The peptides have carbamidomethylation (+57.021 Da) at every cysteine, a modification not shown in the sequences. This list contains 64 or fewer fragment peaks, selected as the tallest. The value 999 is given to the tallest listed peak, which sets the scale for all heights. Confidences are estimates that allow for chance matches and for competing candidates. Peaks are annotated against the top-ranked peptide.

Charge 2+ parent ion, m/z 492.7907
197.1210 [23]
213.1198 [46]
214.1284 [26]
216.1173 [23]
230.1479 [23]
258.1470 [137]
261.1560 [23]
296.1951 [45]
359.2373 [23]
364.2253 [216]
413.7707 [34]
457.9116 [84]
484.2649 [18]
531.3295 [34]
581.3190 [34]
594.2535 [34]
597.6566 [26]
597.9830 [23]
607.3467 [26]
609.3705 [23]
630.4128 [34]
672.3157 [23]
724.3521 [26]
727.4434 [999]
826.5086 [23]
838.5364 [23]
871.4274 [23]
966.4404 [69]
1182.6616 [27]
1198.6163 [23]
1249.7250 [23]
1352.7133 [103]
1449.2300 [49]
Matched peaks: 230.1479 a3, 258.1470 b3, 296.1951 internal VPV, 364.2253 y6(2+), 413.7707 y7(2+), 484.2649 parent-NH3(2+), 531.3295 y4, 630.4128 y5, 727.4434 y6, 826.5086 y7
Candidate: TGVPVVWVK, good, 90%
Mods: none
Chemical formula: C48H77N11O11
Calculated monoisotopic mass: 983.5804 Da
Intensity explained: 66%
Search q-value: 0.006
Neutral mass: 983.567 Da
Order not shown by the fragments: T1-G2, V6-K9

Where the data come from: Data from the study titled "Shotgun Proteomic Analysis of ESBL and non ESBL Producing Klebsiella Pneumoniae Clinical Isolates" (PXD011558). Sample source (organism): Klebsiella pneumoniae subsp. pneumoniae KP5-1. The proteins had been digested by trypsin. Tandem mass spectra were obtained on TripleTOF 5600.